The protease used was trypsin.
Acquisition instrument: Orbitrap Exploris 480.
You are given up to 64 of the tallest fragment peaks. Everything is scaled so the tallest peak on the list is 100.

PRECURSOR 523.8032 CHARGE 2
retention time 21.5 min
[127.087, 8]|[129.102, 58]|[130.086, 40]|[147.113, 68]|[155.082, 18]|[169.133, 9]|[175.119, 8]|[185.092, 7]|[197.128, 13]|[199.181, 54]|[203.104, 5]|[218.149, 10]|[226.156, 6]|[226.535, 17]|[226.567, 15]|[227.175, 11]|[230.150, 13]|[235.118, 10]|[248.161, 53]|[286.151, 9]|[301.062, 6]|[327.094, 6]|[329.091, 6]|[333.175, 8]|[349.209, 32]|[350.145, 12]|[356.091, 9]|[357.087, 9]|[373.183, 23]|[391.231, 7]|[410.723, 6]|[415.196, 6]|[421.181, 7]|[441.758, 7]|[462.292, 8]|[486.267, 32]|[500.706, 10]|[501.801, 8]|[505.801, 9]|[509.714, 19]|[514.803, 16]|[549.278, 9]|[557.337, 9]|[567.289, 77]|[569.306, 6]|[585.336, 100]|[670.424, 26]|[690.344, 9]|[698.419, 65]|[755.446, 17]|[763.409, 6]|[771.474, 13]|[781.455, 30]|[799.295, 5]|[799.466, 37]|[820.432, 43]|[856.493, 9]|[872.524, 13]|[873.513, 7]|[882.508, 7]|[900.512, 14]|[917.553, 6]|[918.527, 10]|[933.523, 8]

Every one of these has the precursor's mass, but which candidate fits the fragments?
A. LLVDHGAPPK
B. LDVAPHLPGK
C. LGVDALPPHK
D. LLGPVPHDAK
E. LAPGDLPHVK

D, that is, LLGPVPHDAK. Count the b and y ions that match: 5 for A, 2 for B, 2 for C, 9 for D and 2 for E.

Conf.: 0.99
Assignments:
147.113 y1
218.149 y2
333.175 y3
567.289 y5
763.409 y7
820.432 y8
410.723 y8^2+
933.523 y9
227.175 b2
129.102 y1-H2O
130.086 y1-NH3
549.278 y5-H2O
199.181 a2
514.803 p-H2O^2+
350.145 internal-PHD
421.181 internal-PHDA